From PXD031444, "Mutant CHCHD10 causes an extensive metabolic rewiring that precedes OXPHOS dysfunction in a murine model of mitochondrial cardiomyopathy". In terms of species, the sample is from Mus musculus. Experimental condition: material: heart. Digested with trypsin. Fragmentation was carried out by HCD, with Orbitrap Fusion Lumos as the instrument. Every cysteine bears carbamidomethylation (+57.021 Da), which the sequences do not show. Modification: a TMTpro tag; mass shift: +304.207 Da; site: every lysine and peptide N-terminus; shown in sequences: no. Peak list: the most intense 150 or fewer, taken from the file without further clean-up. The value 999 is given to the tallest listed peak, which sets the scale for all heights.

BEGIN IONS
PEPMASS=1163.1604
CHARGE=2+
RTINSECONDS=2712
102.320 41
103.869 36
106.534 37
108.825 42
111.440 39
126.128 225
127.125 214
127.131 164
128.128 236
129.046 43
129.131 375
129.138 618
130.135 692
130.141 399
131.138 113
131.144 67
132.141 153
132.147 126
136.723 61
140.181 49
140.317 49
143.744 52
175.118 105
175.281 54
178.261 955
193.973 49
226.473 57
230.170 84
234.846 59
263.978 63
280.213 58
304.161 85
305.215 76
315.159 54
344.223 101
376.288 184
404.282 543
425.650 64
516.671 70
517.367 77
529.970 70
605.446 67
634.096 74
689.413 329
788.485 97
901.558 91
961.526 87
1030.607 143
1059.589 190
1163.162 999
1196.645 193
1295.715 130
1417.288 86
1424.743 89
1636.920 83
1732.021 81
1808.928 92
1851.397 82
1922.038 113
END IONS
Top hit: VLGDVIEVHGKHEER, probability 0.99
Modifications: only the fixed ones
Chemical formula: C90[13C]14H171N25[15N]4O30
Calculated monoisotopic mass: 2324.3098 Da
Error: -1.5 ppm
Order taken from the database: G3-D4, G10-E13
Explained peaks: y1 (175.118), y2 (304.161), y6 (1059.589), y7 (1196.645), y8 (1295.715), y9 (1424.743), y11 (1636.920), y14 (1922.038), y14++ (961.526), b1 (404.282), b2 (517.367), b4 (689.413), b5 (788.485), b6 (901.558), b7 (1030.607), a1 (376.288), prec++ (1163.162), cleaved tag (305.215), reporter (126.128), reporter (127.125), reporter (127.131), reporter (128.128), reporter (129.131), reporter (129.138), reporter (130.135), reporter (130.141), reporter (131.138), reporter (131.144), reporter (132.141), reporter (132.147)